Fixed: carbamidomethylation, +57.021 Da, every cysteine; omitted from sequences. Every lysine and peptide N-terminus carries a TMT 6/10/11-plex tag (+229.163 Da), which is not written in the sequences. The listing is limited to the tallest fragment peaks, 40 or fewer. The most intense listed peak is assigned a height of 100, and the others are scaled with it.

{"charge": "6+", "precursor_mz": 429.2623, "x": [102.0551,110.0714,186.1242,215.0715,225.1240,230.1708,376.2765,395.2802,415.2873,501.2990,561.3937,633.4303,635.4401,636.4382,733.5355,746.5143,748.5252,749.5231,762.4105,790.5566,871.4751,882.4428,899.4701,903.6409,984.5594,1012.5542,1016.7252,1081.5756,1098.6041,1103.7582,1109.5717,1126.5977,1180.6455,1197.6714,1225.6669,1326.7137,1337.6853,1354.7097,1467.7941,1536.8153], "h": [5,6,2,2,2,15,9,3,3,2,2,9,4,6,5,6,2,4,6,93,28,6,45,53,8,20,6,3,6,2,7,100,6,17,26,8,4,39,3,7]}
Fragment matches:
Imm-E: 102.0551
Imm-H: 110.0714
intact tag: 230.1708
y1: 376.2765
int(GK): 415.2873
b2: 501.2990
y2: 733.5355
b4: 762.4105
y3: 790.5566
a5: 871.4751
b5-NH3: 882.4428
b5: 899.4701
y4: 903.6409
a6: 984.5594
b6: 1012.5542
y5: 1016.7252
a7: 1098.6041
y6: 1103.7582
b7-NH3: 1109.5717
b7: 1126.5977
a8: 1197.6714
b8: 1225.6669
a9: 1326.7137
b9-NH3: 1337.6853
b9: 1354.7097
b10: 1467.7941
b11-H2O: 1536.8153
ID: RDFNHINVELSLLGKK
Conf.: 99%
Calculated mass: 2569.5313 Da
Precursor mass error: -0.4 ppm
Matched intensity: 91%
Bond coverage: 13 of 15
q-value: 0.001
Protein match: Large ribosomal subunit protein uL6 (RPL9, P32969)
Position in protein: 36-51
Taxon: Homo sapiens
Residues the ladder does not order: R1-D2, F3-N4

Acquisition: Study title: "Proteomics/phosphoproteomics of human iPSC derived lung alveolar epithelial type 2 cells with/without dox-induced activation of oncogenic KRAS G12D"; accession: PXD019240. The sample material stems from Homo sapiens. Sample details: strain: iPSC line with NKX2-1 GFP and SFTPC tdTomato reporters; material: iPSC-derived alveolar epithelial type 2 cells; genotype: doxycycline-inducible KRAS G12D in AAVS1; extract: whole proteome; tmt mix: doxycycline vs vehicle. Protein digestion was performed with trypsin. Instrument of acquisition: Q Exactive HF-X. The peak lists were processed by MaxQuant, which moves fragments of known charge to their 1+ m/z.